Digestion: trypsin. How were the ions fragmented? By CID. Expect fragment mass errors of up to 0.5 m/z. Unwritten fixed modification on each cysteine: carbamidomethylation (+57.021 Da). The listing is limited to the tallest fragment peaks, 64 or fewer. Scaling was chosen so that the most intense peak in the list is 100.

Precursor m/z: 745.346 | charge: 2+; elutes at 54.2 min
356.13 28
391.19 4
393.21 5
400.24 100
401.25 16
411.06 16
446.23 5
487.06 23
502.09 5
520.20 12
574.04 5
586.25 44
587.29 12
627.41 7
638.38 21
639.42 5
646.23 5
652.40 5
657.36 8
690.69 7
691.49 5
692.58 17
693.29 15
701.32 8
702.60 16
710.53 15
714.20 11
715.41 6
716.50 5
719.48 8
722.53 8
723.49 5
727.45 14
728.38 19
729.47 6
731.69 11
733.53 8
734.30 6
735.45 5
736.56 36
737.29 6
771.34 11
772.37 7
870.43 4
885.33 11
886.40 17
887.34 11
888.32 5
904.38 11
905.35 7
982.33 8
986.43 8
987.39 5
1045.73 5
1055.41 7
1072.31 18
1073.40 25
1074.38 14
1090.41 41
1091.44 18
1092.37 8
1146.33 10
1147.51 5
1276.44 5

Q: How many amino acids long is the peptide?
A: A total of 13 residues.

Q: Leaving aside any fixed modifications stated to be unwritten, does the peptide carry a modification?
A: No, there is none to report.

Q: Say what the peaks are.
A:
- 400.24: y3 +PQR
- 586.25: y4 +W
- 657.36: y5 +A
- 714.20: y6 +G
- 771.34: y7 +G
- 885.33: y8 +N
- 986.43: y9 +T
- 1146.33: y10 +C
- 638.38: y11^2+ +E
- 904.38: b9
- 1090.41: b10 +W
- 701.32: b6-18
- 886.40: b9-18
- 1072.31: b10-18
- 1073.40: b10-17
- 736.56: p-18^2+
- 401.25: y3 isotope
- 772.37: y7 isotope
- 905.35: b9 isotope
- 987.39: y9 isotope
- 1074.38: b10-17 isotope
- 1091.44: b10 isotope
- 1147.51: y10 isotope

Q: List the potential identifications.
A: TLECTNGGAWPQR (confidence 99%)

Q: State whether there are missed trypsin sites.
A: None were missed.